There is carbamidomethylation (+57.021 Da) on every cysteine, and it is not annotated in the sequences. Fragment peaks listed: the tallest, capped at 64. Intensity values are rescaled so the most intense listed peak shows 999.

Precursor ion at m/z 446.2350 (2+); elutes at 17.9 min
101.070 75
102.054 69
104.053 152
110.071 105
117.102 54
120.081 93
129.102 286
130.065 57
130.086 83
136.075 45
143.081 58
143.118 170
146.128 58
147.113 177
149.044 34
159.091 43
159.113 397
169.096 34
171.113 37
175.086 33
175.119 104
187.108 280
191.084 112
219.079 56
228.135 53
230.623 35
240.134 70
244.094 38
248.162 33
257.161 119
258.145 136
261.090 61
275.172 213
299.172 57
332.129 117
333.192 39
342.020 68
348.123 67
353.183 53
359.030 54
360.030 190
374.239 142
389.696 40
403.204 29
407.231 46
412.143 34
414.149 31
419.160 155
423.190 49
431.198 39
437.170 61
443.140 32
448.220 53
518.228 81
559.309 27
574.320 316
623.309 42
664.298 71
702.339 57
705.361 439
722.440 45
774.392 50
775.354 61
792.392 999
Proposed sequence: VSMEAVQK, high, 99%
Calculated monoisotopic mass: 890.4532 Da | From protein: Quinone oxidoreductase-like protein 1 (CRYZL1, O95825) | Protein positions: 331-338 | Protein's organism: Homo sapiens | Neutral mass: 890.455 Da | Order not fixed by the main ion series: E4-A5
Peak labels: 101.07 (imm Q), 102.05 (imm E), 104.05 (imm M), 129.10 (y1-H2O), 130.09 (y1-NH3), 143.12 (int AV-CO), 147.11 (y1), 159.11 (a2), 169.10 (b2-H2O), 171.11 (int AV), 187.11 (b2), 191.08 (int SM-CO), 219.08 (int SM), 228.14 (int VQ), 257.16 (y2-H2O), 258.15 (y2-NH3), 261.09 (int ME), 275.17 (y2), 299.17 (int AVQ), 332.13 (int MEA), 348.12 (int SME), 353.18 (y6^2), 374.24 (y3), 419.16 (int SMEA), 431.20 (int MEAV), 518.23 (b5), 574.32 (y5), 705.36 (y6), 792.39 (y7)

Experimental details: Sample organism: Homo sapiens. Protease: trypsin. Method used for fragmentation: HCD.